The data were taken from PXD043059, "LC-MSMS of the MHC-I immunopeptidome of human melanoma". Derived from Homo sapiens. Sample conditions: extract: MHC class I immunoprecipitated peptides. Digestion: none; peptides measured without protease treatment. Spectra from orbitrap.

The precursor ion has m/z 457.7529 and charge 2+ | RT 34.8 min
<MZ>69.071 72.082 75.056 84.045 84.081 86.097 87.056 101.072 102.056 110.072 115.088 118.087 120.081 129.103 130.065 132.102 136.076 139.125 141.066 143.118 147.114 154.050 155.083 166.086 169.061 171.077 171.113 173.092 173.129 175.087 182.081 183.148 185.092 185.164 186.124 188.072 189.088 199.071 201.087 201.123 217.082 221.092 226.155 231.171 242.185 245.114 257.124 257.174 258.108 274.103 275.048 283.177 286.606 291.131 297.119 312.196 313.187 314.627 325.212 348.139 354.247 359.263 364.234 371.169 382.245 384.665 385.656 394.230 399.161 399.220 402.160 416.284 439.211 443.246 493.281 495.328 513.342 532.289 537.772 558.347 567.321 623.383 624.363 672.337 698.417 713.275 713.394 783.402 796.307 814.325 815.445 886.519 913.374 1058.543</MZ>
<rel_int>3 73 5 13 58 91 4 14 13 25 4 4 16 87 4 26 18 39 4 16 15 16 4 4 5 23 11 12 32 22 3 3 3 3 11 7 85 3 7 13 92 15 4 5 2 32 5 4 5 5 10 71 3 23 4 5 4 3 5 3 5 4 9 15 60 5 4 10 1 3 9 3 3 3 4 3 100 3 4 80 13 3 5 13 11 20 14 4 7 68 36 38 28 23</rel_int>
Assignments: y1 +I (132.102), y2 +V (231.171), y3 +K (359.263), y4 +G (416.284), y5 +P (513.342), y5++ (257.174), y7 +GQ (698.417), b2 +SE (217.082), b3 +G (274.103), b4 +Q (402.160), b8 (783.402), y6-NH3 (624.363), b2-H2O (199.071), a2 (189.088), int PGK (283.177), int PGKV (382.245), immonium V (72.082), immonium E-H2O (84.045), immonium K-NH3 (84.081), immonium L/I (86.097), immonium Q (101.072), immonium E (102.056)
Candidate: SEGQPGKVI (very high)
Modifications: none
Molecular formula: C39H67N11O14
Mass error: +4.8 ppm
Bonds covered: 7 of 8
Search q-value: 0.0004
Measured neutral mass: 913.491 Da
Residues the ladder does not order: S1-E2